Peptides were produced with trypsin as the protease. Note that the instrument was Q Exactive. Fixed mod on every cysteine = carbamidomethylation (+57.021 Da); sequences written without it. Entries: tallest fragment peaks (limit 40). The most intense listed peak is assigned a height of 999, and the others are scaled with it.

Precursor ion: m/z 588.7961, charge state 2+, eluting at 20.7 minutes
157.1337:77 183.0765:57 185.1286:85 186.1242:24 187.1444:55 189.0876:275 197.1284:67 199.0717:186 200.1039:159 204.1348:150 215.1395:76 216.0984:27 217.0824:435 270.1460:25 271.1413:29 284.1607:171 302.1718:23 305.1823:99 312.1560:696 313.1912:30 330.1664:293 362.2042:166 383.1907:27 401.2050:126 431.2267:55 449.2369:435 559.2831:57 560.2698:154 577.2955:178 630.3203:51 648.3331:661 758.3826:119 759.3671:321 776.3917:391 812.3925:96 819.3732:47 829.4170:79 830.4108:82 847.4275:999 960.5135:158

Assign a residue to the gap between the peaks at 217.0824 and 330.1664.
Between the peaks lies a gap of 113.0840, matching leucine or isoleucine (L/I), for which the residue mass is 113.0841.

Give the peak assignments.
157.1337 internal IA-CO
185.1286 internal IA
186.1242 y2-H2O
187.1444 internal TI-CO
189.0876 a2
197.1284 internal TI-H2O
199.0717 b2-H2O
200.1039 internal AQ
204.1348 y2
215.1395 internal TI
216.0984 internal QS
217.0824 b2
271.1413 internal AQA
302.1718 a3
305.1823 y3
312.1560 b3-H2O
330.1664 b3
362.2042 y4
383.1907 b4-H2O
401.2050 b4
431.2267 y5-H2O
449.2369 y5
559.2831 y6-H2O
560.2698 y6-NH3
577.2955 y6
630.3203 y7-H2O
648.3331 y7
758.3826 y8-H2O
759.3671 y8-NH3
776.3917 y8
829.4170 y9-H2O
847.4275 y9
960.5135 y10

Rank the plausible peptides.
DTIAQAQSGTGK
ID confidence: 99%
Other contenders: none

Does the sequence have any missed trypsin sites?
No.